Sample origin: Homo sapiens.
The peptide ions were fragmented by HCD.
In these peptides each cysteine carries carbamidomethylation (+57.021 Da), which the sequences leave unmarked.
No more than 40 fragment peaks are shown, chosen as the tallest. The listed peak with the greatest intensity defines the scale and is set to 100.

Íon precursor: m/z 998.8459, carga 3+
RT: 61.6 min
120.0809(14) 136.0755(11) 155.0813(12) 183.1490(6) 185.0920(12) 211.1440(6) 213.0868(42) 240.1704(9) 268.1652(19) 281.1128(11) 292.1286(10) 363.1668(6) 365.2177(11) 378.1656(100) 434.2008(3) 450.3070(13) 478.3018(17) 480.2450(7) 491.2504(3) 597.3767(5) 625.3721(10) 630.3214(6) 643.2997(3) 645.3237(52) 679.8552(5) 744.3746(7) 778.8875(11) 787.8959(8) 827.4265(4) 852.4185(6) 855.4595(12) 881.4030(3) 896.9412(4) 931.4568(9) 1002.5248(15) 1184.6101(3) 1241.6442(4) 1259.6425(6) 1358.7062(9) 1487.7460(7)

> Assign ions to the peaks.
y2 281.1128, y3 378.1656, y4 491.2504, y6 645.3237, y8 855.4595, y9 1002.5248, b2 292.1286, b3 363.1668, b4 434.2008, b11 1259.6425, b11^2 630.3214, b12 1358.7062, b12^2 679.8552, b13 1487.7460, b13^2 744.3746, b14^2 787.8959, b16^2 896.9412, b14-18^2 778.8875, b15-18^2 852.4185, b17-18^2 931.4568, internal PG 155.0813, internal PL-28 183.1490, internal PD-28 185.0920, internal PL 211.1440, internal PD 213.0868, internal LPG 268.1652, internal PLPG 365.2177, internal PLPGL 478.3018, internal PGLPD 480.2450, imm F 120.0809, imm Y 136.0755

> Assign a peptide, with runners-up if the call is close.
YQAAVQALREEVESFASLFPLPGLPDF
Probability: 0.99

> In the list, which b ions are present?
b2, b3, b4, b11, b12, b13, b14 and b16.

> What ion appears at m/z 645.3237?
What appears at m/z 645.3237 is y6, namely the last 6 residues (PGLPDF), charge 1+.

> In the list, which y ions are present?
y2, y3, y4, y6, y8 and y9.

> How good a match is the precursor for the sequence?
The error is -0.5 ppm relative to the theoretical m/z of 998.8464.